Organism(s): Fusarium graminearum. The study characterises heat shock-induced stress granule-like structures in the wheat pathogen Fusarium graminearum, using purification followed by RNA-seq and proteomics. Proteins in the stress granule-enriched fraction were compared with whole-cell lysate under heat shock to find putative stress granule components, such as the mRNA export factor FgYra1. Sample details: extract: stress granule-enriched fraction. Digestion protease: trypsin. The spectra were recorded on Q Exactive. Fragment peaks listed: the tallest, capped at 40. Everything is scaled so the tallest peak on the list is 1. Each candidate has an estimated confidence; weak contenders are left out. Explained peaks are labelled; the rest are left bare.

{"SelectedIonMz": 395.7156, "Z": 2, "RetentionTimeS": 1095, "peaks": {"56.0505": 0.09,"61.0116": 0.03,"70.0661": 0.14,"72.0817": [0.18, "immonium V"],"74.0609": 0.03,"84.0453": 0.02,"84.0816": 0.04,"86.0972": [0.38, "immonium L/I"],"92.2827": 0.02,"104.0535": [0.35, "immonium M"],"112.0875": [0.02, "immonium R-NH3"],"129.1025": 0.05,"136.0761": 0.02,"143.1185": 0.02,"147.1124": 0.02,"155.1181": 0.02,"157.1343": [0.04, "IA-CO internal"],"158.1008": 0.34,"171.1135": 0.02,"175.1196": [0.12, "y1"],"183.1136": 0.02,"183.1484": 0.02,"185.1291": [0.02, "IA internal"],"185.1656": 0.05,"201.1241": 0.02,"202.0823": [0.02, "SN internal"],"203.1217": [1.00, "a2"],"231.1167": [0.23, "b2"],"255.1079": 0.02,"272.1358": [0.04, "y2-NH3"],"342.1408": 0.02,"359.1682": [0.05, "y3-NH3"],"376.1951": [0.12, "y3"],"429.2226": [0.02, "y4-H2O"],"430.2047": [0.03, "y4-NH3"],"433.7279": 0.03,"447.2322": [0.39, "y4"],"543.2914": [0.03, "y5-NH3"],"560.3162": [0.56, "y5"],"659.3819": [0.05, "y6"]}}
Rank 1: MVIASNR
P(correct): 99%
Chemical formula: C32H59N11O10S
Precursor mass error: -0.1 ppm
Share of listed intensity explained: 78%
Backbone bonds with an ion: 5 of 6
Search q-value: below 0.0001
Protein match: Translocon Sec61/SecY plug domain-containing protein (FUG_LOCUS237212, A0A2H3GR16)
Protein positions: 68-74
Neutral mass: 789.417 Da
Order taken from the database: S5-N6